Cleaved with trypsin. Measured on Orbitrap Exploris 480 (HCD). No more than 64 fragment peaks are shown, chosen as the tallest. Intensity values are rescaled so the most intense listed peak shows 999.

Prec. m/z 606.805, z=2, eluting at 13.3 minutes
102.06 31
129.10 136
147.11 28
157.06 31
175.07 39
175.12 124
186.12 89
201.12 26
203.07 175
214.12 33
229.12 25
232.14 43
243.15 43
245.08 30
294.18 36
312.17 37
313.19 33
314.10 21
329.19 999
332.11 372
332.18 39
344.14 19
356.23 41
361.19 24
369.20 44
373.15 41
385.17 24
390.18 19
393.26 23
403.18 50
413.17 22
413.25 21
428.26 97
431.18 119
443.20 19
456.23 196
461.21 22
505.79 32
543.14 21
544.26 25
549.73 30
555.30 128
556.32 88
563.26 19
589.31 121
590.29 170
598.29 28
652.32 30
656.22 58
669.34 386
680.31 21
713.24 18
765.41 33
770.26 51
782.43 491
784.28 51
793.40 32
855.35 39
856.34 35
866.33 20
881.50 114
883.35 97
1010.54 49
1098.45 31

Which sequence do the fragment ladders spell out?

The precursor m/z of 606.805 at charge 2+ translates to a neutral mass of 1211.595 Da.

For the y series, read from the C-terminus and start from water plus a proton (19.018):
y1 175.12: +156.10 = R
y3 369.20: +194.08 = a gap that fits G + H (order open)
y4 456.23: +87.03 = S
y5 555.30: +99.07 = V
y6 669.34: +114.04 = N
y7 782.43: +113.09 = L/I
y8 881.50: +99.07 = V
y9 1010.54: +129.04 = E
MH+ - last y ion: 202.06 = a gap that fits A + M, or C + V, or D + S (order open)

Reading the b ions from the N-terminus, with a proton (1.007) as the start:
b2 203.07: +202.06 = a gap that fits A + M, or C + V, or D + S (order open)
b3 332.11: +129.04 = E
b4 431.18: +99.07 = V
b5 544.26: +113.08 = L/I

So far the sequence reads (202.06 Da)EVLNVS(194.08 Da)R, with masses in place of the unread parts. Any L could be I.

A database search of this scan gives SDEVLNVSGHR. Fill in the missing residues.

- SD: calculated 202.059, observed 202.06
- GH: calculated 194.080, observed 194.08
The peptide's calculated mass is 1211.589 Da.

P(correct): 0.99
Fragment annotation: 102.06 = Imm-E; 175.07 = a2; 175.12 = y1; 186.12 = int. NV-CO; 201.12 = int. EV-CO; 203.07 = b2; 214.12 = int. NV; 229.12 = int. EV; 245.08 = int. DE; 314.10 = b3-H2O; 332.11 = b3; 344.14 = int. DEV; 369.20 = y3; 403.18 = a4; 413.17 = b4-H2O; 431.18 = b4; 456.23 = y4; 544.26 = b5; 555.30 = y5; 598.29 = precursor-NH3²⁺; 652.32 = y6-NH3; 669.34 = y6; 765.41 = y7-NH3; 782.43 = y7; 881.50 = y8; 1010.54 = y9